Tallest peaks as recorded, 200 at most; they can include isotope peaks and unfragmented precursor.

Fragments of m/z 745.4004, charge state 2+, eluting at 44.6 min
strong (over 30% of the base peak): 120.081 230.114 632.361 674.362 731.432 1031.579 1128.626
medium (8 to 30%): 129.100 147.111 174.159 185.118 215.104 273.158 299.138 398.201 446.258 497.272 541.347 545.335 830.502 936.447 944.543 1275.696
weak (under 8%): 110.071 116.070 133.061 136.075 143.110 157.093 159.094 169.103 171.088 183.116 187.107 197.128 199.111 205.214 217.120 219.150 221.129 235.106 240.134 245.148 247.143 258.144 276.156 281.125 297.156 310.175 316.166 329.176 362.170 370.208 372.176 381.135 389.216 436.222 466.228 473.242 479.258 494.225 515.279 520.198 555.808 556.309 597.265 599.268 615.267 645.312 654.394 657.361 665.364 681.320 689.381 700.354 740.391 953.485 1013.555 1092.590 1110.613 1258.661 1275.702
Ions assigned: 147.111 (y1) | 276.156 (y2) | 446.258 (y4) | 545.335 (y5) | 632.361 (y6) | 731.432 (y7) | 830.502 (y8) | 944.543 (y9) | 1031.579 (y10) | 1128.626 (y11) | 1275.696 (y12) | 215.104 (b2) | 362.170 (b3) | 258.144 (y2-H2O) | 1013.555 (y10-H2O) | 1110.613 (y11-H2O) | 555.808 (y11-H2O(2+)) | 556.309 (y11-NH3(2+)) | 1258.661 (y12-NH3) | 187.107 (a2) | 281.125 (internal PSN-H2O) | 299.138 (internal PSN) | 398.201 (internal PSNV) | 497.272 (internal PSNVV) | 120.081 (imm(F))
Proposed sequence: VDFPSNVVSVGIEK, probability 99%
Elemental formula: C67H108N16O22
Calculated mass: 1488.7824 Da
Intensity explained: 58%
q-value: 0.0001

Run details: Proteolysis was carried out with trypsin.